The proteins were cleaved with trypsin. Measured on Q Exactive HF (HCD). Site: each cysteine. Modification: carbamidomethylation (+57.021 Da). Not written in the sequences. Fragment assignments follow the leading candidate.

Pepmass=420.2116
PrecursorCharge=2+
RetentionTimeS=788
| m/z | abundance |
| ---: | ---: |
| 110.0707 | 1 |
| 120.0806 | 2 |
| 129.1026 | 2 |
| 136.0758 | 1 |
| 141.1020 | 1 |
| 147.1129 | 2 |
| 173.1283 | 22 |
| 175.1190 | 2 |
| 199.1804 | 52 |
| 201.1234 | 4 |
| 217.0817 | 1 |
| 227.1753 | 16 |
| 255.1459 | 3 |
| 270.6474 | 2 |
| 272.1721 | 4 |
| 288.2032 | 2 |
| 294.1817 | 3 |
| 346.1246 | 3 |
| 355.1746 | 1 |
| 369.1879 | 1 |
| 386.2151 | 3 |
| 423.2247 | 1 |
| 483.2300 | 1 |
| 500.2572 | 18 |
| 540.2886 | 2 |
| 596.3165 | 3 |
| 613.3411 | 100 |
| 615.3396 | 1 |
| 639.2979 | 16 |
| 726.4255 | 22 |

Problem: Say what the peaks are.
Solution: 120.0806 = F immonium, 129.1026 = y1-H2O+, 147.1129 = y1+, 173.1283 = a2+, 201.1234 = b2+, 294.1817 = y2+, 423.2247 = y3+, 639.2979 = y5+

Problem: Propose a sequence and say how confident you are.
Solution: SLSEEFK (confidence 95%)

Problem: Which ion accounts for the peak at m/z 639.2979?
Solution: m/z 639.2979 is y5+: the last 5 residues (SEEFK), charge 1+.

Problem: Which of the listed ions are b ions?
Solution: b2.

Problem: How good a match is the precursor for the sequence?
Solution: The deviation from the calculated m/z of 420.2109 is +1.7 ppm.

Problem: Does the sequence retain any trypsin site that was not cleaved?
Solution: No.